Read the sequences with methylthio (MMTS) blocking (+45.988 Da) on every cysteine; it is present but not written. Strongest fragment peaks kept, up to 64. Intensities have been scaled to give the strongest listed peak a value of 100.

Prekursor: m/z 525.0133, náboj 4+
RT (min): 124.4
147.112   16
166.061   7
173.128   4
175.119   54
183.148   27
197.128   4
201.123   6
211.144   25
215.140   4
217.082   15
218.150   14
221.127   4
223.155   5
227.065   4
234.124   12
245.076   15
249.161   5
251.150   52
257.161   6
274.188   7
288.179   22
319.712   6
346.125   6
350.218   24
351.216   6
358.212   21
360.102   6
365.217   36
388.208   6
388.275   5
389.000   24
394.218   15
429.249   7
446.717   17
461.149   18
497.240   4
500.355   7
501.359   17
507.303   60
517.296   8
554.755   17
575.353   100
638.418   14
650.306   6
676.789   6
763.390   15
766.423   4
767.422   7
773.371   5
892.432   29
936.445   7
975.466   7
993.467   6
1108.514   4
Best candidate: LHHFDLETDEDAVPIFAK
Confidence: 99%
Alternative assignments: none in contention
Modified residues: none | Calculated mass: 2096.0215 Da | Precursor mass error: +1.2 ppm | Intensity explained: 63% | Bond coverage: 12 of 17 | Organism: Saccharomyces cerevisiae | Measured neutral mass: 2096.024 Da
Peaks accounted for: y1 at 147.11, int(PI-CO) at 183.15, int(VP) at 197.13, y2-NH3 at 201.12, int(PI) at 211.14, int(TD) at 217.08, y2 at 218.15, a2 at 223.16, int(DE-H2O) at 227.07, int(DE) at 245.08, b2 at 251.15, y5++ at 288.18, int(ETD) at 346.13, int(PIF) at 358.21, int(DED) at 360.10, y3 at 365.22, b3 at 388.21, int(PIFA) at 429.25, b7++ at 446.72, int(TDED) at 461.15, b8++ at 497.24, b9++ at 554.76, y5 at 575.35, b5 at 650.31, b11++ at 676.79, b6 at 763.39, y14-NH3++ at 773.37, b7 at 892.43, b8-H2O at 975.47, b8 at 993.47, b9 at 1108.51

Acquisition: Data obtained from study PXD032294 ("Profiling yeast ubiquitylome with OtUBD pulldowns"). In terms of species, the sample is from Saccharomyces cerevisiae. Sample details: material: whole cell lysate, affinity pulldown eluate; medium: YPD; time: mid-exponential phase. Proteins were cut into peptides with trypsin. The data come from Q Exactive.